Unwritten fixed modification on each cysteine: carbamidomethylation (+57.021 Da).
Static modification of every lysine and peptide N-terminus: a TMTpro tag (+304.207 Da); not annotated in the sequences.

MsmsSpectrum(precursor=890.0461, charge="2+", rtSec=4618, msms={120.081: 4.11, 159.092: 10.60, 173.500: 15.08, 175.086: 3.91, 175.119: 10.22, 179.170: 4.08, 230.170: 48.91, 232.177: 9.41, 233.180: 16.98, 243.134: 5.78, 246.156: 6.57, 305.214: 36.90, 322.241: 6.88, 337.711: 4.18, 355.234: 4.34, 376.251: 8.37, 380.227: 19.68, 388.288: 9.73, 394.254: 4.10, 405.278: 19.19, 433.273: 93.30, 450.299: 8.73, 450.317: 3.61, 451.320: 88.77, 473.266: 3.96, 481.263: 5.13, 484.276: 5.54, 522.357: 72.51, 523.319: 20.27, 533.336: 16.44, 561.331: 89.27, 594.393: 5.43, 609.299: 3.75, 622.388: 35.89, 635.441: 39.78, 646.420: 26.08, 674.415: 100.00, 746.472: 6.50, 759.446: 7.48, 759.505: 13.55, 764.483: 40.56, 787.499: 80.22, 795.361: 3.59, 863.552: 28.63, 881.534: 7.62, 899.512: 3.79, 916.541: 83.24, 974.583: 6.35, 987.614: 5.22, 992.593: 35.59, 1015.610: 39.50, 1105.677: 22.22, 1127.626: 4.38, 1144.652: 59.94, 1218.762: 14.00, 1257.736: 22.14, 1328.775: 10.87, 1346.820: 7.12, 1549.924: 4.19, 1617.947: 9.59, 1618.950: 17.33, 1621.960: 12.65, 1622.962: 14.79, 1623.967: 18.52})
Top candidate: QQLIEVEIAK
Confidence in the match: confident
PTMs: only the fixed ones | Calculated monoisotopic mass: 1778.0799 Da | Precursor error: -1.3 ppm | Bonds covered: 9 of 9 | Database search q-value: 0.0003 | Protein match: MTCL family member 3 (Mtcl3, A0ABK0L8H3) | Residues: 471-480 | Neutral mass: 1778.078 Da
Annotation: 674.415 [b3], 433.273 [b1], 561.331 [b2], 451.320 [y1], 916.541 [b5], 787.499 [b4], 522.357 [y2], 1144.652 [b7], 764.483 [y4], 635.441 [y3], 1015.610 [b6], 305.214 [whole tag], 992.593 [y6], 863.552 [y5], 646.420 [a3], 1105.677 [y7], 1257.736 [b8], 405.278 [a1], 533.336 [a2], 1218.762 [y8], 759.505 [a4], 1328.775 [b9], 881.534 [p-NH3++], 1346.820 [y9], 746.472 [y4-H2O], 974.583 [y6-H2O], 243.134 [int(IE)], 484.276 [int(QLIE)], 987.614 [a6], 1127.626 [b7-NH3], 355.234 [int(QLI)], 899.512 [b5-NH3]

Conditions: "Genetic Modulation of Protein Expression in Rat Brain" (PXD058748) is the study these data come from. Source organism: Rattus norvegicus. Sample conditions: material: whole brain. Protease for the digest: trypsin. Acquired on Orbitrap Fusion with HCD.